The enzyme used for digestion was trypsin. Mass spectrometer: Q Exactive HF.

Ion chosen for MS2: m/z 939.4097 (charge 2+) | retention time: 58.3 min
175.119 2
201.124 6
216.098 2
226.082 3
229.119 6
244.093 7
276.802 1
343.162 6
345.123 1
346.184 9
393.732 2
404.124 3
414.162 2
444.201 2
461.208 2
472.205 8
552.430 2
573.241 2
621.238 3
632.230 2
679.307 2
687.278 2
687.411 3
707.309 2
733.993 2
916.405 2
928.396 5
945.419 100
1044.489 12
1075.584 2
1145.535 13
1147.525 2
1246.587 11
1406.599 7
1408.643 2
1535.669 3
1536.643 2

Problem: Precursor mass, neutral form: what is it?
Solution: Evaluating 2 × (m/z − 1.00728) gives 1876.805 Da.

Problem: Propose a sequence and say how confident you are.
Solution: DINEC[Carbamidomethyl]TTVPDLC[Carbamidomethyl]NNGR (prob. 99%)

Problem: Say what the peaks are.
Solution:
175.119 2 y(1)
201.124 6 a(2)
216.098 2 NE-CO internal
226.082 3 NE-H2O internal
229.119 6 b(2)
244.093 7 NE internal
276.802 1 ?
343.162 6 b(3)
345.123 1 ?
346.184 9 y(3)
393.732 2 ?
404.124 3 NEC[Carbamidomethyl] internal
414.162 2 ?
444.201 2 ?
461.208 2 ?
472.205 8 b(4)
552.430 2 ?
573.241 2 ?
621.238 3 ?
632.230 2 b(5)
679.307 2 ?
687.278 2 ?
687.411 3 ?
707.309 2 ?
733.993 2 ?
916.405 2 ?
928.396 5 y(8)-NH3
945.419 100 y(8)
1044.489 12 y(9)
1075.584 2 ?
1145.535 13 y(10)
1147.525 2 ?
1246.587 11 y(11)
1406.599 7 ?
1408.643 2 ?
1535.669 3 y(13)
1536.643 2 ?

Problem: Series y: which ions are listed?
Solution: y1, y3, y8, y9, y10, y11 and y13.

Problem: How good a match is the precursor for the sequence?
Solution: A theoretical m/z of 939.4095 puts the error at +0.3 ppm.

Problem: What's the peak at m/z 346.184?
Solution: The ion y(3) gives the peak at m/z 346.184; it corresponds to the last 3 residues (NGR), charge 1+.